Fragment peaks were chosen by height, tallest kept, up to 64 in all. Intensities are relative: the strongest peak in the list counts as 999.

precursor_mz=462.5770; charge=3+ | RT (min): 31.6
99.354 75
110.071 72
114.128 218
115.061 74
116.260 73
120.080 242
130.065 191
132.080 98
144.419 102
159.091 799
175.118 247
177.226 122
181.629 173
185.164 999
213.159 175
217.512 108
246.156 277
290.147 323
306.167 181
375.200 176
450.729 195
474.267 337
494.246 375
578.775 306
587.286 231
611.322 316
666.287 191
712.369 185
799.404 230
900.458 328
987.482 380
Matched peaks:
| m/z | ion |
|---|---|
| 175.12 | y1 |
| 246.16 | y2 |
| 375.20 | y3 |
| 474.27 | y4 |
| 611.32 | y5 |
| 306.17 | y5^2 |
| 712.37 | y6 |
| 799.40 | y7 |
| 900.46 | y8 |
| 450.73 | y8^2 |
| 987.48 | y9 |
| 494.25 | y9^2 |
| 587.29 | y10^2 |
| 213.16 | b2 |
| 578.78 | y10-17^2 |
| 185.16 | a2 |
| 110.07 | immonium H |
| 159.09 | immonium W |
Interpretation: LVWSTSTHVEAR [0.99]
Modified residues: none
Precursor mass error: -0.5 ppm
Explained intensity: 74%
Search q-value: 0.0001
Measured neutral mass: 1384.709 Da

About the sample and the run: Taxon: Arabidopsis thaliana. The sample: material: seedlings; time: 1 week old; genotype: wild type; treatment: GFP-Trap pull-down; extract: GFP-Trap immunoprecipitate, on-bead digest. Protein cleavage by trypsin. Instrument used: Orbitrap Eclipse. Fragmentation used: HCD.